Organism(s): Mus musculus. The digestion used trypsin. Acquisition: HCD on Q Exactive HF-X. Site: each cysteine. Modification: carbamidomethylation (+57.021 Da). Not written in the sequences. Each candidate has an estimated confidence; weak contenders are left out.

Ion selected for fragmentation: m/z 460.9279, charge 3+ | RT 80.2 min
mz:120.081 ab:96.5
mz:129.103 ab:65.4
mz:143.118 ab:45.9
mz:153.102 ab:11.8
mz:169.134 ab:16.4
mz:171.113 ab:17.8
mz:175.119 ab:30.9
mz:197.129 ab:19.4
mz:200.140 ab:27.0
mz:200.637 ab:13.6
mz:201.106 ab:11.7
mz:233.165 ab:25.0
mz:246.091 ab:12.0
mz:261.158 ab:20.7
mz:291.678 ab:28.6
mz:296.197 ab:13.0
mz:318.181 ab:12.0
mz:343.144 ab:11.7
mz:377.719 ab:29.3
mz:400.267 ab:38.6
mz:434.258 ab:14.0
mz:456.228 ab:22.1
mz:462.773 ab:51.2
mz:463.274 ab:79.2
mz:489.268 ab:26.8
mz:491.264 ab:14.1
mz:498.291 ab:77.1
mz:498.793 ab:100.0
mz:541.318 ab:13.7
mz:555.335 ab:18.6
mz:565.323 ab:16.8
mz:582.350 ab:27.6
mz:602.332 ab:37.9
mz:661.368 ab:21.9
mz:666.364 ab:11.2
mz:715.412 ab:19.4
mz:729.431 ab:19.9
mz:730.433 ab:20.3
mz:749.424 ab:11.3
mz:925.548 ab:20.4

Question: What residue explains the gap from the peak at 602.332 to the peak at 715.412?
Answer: Observed 113.080, residue mass 113.084, matched to leucine or isoleucine (L/I).

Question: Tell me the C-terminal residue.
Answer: That is arginine (R).

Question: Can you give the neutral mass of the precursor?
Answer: The calculation (m/z − 1.00728) × 3 returns 1379.762 Da.

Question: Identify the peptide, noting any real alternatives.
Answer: PMNIPLISDPKR [high, 99%]

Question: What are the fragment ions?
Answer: 175.119 y1, 200.637 y3^2, 201.106 a2, 343.144 b3, 400.267 y3, 456.228 b4, 463.274 y8^2, 602.332 y5, 666.364 b6, 715.412 y6, 925.548 y8

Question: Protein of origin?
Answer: Peroxiredoxin-1 (Prdx1, P35700), residues 99 to 110.

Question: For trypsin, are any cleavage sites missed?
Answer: Count: 1. Location: after K11.

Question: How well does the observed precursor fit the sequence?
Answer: The deviation from the calculated m/z of 460.9271 is +1.7 ppm.

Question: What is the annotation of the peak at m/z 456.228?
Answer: It is b4 at m/z 456.228: the first 4 residues (PMNI), charge 1+.